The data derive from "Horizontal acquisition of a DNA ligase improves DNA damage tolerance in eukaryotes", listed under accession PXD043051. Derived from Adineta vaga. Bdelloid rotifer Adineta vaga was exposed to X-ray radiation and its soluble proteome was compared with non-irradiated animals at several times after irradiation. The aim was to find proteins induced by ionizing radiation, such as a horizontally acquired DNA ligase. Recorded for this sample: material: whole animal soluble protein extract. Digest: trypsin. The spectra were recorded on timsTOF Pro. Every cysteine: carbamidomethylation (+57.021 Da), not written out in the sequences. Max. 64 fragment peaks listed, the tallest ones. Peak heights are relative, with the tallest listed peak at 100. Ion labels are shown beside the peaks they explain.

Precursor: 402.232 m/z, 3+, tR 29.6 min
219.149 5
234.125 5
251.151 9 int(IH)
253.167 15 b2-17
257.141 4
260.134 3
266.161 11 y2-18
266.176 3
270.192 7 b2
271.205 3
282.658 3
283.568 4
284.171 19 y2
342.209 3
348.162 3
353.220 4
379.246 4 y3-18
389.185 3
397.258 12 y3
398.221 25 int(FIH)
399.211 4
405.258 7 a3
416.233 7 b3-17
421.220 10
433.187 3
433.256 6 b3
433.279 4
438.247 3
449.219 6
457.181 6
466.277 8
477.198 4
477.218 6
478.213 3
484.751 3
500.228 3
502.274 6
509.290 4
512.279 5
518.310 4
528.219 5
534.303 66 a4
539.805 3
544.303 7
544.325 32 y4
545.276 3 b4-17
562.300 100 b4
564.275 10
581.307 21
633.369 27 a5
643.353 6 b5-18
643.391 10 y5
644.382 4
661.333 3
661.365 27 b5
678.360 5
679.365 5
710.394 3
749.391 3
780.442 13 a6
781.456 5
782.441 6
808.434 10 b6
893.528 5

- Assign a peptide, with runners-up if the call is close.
  IRYEVFIHK
Est. probability: 99%

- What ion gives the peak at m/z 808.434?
  The peak at m/z 808.434 is b6: the first 6 residues (IRYEVF), charge 1+.